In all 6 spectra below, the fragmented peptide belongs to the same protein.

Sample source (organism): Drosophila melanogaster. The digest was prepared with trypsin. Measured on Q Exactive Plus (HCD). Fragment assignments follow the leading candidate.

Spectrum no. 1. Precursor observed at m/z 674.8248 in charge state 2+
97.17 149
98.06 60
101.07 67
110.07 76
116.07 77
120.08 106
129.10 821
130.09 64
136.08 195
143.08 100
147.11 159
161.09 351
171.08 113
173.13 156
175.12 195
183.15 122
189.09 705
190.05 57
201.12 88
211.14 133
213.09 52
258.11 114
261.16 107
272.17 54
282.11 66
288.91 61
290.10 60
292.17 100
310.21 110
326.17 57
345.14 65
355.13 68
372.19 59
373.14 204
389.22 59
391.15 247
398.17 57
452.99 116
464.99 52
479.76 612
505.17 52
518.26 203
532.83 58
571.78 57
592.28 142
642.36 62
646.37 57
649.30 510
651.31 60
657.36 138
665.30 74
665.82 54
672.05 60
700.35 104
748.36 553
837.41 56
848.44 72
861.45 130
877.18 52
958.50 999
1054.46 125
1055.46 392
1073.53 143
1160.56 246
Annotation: 147.11 = y1 +K; 261.16 = y2 +N; 389.22 = y3 +Q; 518.26 = y4 +E; 649.30 = y5 +M; 748.36 = y6 +V; 861.45 = y7 +I; 958.50 = y8 +P; 479.76 = y8++; 1073.53 = y9 +D; 1160.56 = y10 +S; 189.09 = b2 +TS; 391.15 = b4 +SD; 700.35 = b7 +PIV; 129.10 = y1-H2O; 130.09 = y1-NH3; 372.19 = y3-NH3; 571.78 = y10-H2O++; 171.08 = b2-H2O; 258.11 = b3-H2O; 373.14 = b4-H2O; 161.09 = a2; 665.82 = prec-H2O++; 183.15 = int. PI-CO; 211.14 = int. PI; 213.09 = int. DP; 290.10 = int. SSD; 310.21 = int. PIV; 326.17 = int. DPI; 101.07 = Imm-Q
Sequences that fit:
* TSSDPIVMEQNK (near certain)

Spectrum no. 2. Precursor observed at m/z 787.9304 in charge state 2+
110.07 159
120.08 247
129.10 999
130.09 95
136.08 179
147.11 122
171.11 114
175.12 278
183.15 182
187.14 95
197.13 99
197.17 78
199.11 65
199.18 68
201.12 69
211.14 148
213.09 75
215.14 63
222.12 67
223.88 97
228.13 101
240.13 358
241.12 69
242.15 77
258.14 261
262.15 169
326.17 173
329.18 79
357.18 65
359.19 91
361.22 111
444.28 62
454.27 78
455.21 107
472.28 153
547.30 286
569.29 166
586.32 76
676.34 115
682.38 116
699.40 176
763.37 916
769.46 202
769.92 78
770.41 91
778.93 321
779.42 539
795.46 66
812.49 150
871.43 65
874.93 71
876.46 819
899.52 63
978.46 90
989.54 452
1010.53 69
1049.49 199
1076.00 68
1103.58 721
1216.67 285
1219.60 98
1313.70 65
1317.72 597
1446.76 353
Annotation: 175.12 = y1 +R; 262.15 = y2 +S; 361.22 = y3 +V; 547.30 = y4 +W; 676.34 = y5 +E; 763.37 = y6 +S; 876.46 = y7 +I; 989.54 = y8 +L; 1103.58 = y9 +N; 1216.67 = y10 +L; 1317.72 = y11 +T; 1446.76 = y12 +E; 258.14 = b2 +KE; 359.19 = b3 +T; 472.28 = b4 +L; 586.32 = b5 +N; 699.40 = b6 +L; 812.49 = b7 +I; 899.52 = b8 +S; 240.13 = b2-H2O; 241.12 = b2-NH3; 454.27 = b4-H2O; 569.29 = b5-NH3; 682.38 = b6-NH3; 795.46 = b7-NH3; 444.28 = a4; 778.93 = prec-H2O++; 779.42 = prec-NH3++; 187.14 = int. TL-CO; 197.13 = int. TL-H2O; 201.12 = int. IS; 215.14 = int. TL; 228.13 = int. LN; 329.18 = int. TLN
Sequences that fit:
* KETLNLISEWVSR (near certain)

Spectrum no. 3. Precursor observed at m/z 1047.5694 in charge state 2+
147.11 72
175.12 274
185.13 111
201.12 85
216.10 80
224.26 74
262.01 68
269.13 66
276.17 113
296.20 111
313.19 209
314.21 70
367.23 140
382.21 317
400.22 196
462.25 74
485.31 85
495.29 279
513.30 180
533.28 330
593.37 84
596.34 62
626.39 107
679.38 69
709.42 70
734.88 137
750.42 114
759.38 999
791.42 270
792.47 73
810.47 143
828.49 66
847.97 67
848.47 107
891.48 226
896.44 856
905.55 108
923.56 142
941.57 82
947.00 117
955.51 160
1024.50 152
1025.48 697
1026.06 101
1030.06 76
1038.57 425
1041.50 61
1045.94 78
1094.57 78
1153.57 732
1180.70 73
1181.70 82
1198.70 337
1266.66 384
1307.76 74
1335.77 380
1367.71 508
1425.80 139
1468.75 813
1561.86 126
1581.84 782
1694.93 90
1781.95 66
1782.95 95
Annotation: 175.12 = y1 +R; 276.17 = y2 +T; 462.25 = y3 +W; 533.28 = y4 +A; 759.38 = y6 +PE; 896.44 = y7 +H; 1025.48 = y8 +E; 1153.57 = y9 +K; 1266.66 = y10 +L; 1367.71 = y11 +T; 1468.75 = y12 +T; 734.88 = y12++; 1581.84 = y13 +L; 791.42 = y13++; 1694.93 = y14 +I; 847.97 = y14++; 1781.95 = y15 +S; 891.48 = y15++; 955.51 = y16++ +Q; 185.13 = b2 +LA; 313.19 = b3 +Q; 400.22 = b4 +S; 513.30 = b5 +I; 626.39 = b6 +L; 828.49 = b8 +TT; 941.57 = b9 +L; 1198.70 = b11 +KE; 1335.77 = b12 +H; 1561.86 = b14 +PE; 947.00 = y16-NH3++; 382.21 = b4-H2O; 495.29 = b5-H2O; 709.42 = b7-H2O; 810.47 = b8-H2O; 923.56 = b9-H2O; 1180.70 = b11-H2O; 485.31 = a5; 1307.76 = a12; 1038.57 = prec-H2O++; 201.12 = int. SI; 216.10 = int. QS; 296.20 = int. SIL-H2O; 314.21 = int. SIL; 848.47 = y14++ iso1; 1181.70 = b11-H2O iso1; 1782.95 = y15 iso1
Sequences that fit:
* LAQSILTTLKEHPEAWTR (near certain)

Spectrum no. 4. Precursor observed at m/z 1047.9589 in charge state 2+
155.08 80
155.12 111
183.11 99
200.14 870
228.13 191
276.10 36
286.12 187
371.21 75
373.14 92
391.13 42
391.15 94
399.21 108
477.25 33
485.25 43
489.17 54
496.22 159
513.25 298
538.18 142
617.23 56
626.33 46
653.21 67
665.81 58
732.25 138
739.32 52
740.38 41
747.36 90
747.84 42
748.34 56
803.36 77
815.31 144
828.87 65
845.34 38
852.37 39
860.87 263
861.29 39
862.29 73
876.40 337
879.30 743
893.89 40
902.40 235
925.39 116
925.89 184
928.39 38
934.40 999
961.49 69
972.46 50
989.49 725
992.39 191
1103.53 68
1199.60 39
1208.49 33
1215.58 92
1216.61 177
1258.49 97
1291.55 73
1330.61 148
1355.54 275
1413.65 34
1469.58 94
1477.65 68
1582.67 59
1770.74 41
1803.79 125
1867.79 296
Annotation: 391.15 = y3 +QDE; 538.18 = y4 +M(ox); 653.21 = y5 +D; 879.30 = y7 +PE; 992.39 = y8 +L; 1258.49 = y10 +HE; 1355.54 = y11 +P; 1469.58 = y12 +N; 1582.67 = y13 +L; 1770.74 = y15 +GM; 1867.79 = y16 +P; 934.40 = y16++; 228.13 = b2 +NI; 513.25 = b5 +PGM; 626.33 = b6 +L; 740.38 = b7 +N; 1103.53 = b10 +PHE; 1216.61 = b11 +L; 373.14 = y3-H2O; 815.31 = y7-CH4SO; 861.29 = y7-H2O; 928.39 = y8-CH4SO; 1291.55 = y11-CH4SO; 1803.79 = y16-CH4SO; 902.40 = y16-CH4SO++; 925.39 = y16-H2O++; 925.89 = y16-NH3++; 496.22 = b5-NH3; 1199.60 = b11-NH3; 200.14 = a2; 485.25 = a5; 155.08 = int. PG; 276.10 = int. M(ox)Q; 286.12 = int. PGM; 391.13 = int. DM(ox)Q; 399.21 = int. IPGM; 477.25 = int. PHEL; 489.17 = int. PEDM(ox); 617.23 = int. PEDM(ox)Q; 732.25 = int. PEDM(ox)QD
Sequences that fit:
* NIPGMLNPHELPEDM(ox)QDE (near certain)

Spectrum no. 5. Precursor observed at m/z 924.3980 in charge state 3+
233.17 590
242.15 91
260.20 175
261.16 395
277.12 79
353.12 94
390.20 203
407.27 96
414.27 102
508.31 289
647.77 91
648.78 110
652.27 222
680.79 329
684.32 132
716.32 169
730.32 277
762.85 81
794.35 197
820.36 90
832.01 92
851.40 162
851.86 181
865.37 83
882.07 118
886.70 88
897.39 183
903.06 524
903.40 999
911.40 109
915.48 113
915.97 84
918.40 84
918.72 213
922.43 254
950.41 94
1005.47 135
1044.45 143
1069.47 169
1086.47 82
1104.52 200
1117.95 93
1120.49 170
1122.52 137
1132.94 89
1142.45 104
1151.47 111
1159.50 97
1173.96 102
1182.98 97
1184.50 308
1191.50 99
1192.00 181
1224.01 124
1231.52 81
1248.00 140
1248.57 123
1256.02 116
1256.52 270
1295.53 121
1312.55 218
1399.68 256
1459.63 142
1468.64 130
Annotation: 260.20 = y2 +IK; 407.27 = y3 +F; 508.31 = y4 +T; 851.40 = y6 +C(nem)D; 922.43 = y7 +A; 1069.47 = y8 +M(ox); 1184.50 = y9 +D; 1312.55 = y10 +Q; 1468.64 = y12 +GV; 911.40 = y15++ +THD; 1044.45 = y17++ +HE; 1117.95 = y18++ +M(ox); 1191.50 = y19++ +F; 1256.02 = y20++ +E; 886.70 = y21+++ +F; 261.16 = b2 +LF; 390.20 = b3 +E; 950.41 = b7; 652.27 = b10++ +THD; 680.79 = b11++ +G; 1459.63 = b12 +V; 730.32 = b12++; 794.35 = b13++ +Q; 851.86 = b14++ +D; 1005.47 = y8-CH4SO; 1120.49 = y9-CH4SO; 1295.53 = y10-NH3; 647.77 = y10-H2O++; 1159.50 = y19-CH4SO++; 1224.01 = y20-CH4SO++; 1173.96 = b19-H2O++; 233.17 = a2; 903.06 = prec-CH4SO+++; 918.40 = prec-H2O+++; 918.72 = prec-NH3+++; 277.12 = int. FE; 903.40 = prec-CH4SO+++ iso1; 1192.00 = y19++ iso1; 1256.52 = y20++ iso1
Sequences that fit:
* LFEFM(ox)HETHDGVQDM(ox)AC(nem)DTFIK (near certain)

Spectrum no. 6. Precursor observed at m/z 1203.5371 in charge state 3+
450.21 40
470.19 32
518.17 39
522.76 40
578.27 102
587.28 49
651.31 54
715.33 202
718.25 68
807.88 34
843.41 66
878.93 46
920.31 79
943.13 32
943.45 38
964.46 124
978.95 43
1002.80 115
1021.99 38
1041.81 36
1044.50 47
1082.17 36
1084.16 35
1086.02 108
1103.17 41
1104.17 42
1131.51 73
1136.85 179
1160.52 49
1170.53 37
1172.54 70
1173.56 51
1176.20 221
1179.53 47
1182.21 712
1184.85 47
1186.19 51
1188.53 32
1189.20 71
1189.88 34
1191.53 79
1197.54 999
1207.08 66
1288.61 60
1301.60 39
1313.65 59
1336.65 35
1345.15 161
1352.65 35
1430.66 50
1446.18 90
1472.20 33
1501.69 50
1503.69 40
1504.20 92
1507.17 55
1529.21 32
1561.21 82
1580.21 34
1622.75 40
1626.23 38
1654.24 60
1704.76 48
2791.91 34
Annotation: 450.21 = y3 +M(ox)QR; 578.27 = y4 +Q; 715.33 = y5 +H; 1044.50 = y8 +SNK; 522.76 = y8++; 1301.60 = y10 +EQ; 651.31 = y10++; 1430.66 = y11 +E; 1501.69 = y12 +A; 807.88 = y13++ +L; 878.93 = y15++ +AA; 943.45 = y16++ +E; 1086.02 = y18++ +ER; 1207.08 = y20++ +LE; 1288.61 = y21++ +Y; 1345.15 = y22++ +L; 1446.18 = y24++ +SD; 1503.69 = y25++ +D; 1561.21 = y26++ +D; 1654.24 = y28++ +GE; 1103.17 = y28+++; 1704.76 = y29++ +T; 1136.85 = y29+++; 1160.52 = y30+++ +A; 718.25 = b7; 920.31 = b9 +SD; 1580.21 = b28++; 1336.65 = y22-NH3++; 1529.21 = y26-CH4SO++; 470.19 = b5-H2O; 1507.17 = b27-H2O++; 1182.21 = prec-CH4SO+++; 1197.54 = prec-H2O+++; 1504.20 = y25++ iso1
Sequences that fit:
* EATGEDDSDLYLEEREAALAEEQSNKHQM(ox)QR (near certain)

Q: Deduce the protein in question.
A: Exportin-1 (emb, Q9TVM2).

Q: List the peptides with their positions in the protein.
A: LAQSILTTLKEHPEAWTR (42-59), TSSDPIVMEQNK (110-121), LFEFMHETHDGVQDMACDTFIK (561-582), KETLNLISEWVSR (745-757), EATGEDDSDLYLEEREAALAEEQSNKHQMQR (1015-1045), NIPGMLNPHELPEDMQDE (1046-1063).

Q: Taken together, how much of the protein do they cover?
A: Out of 1063 residues, 114; that is 11%.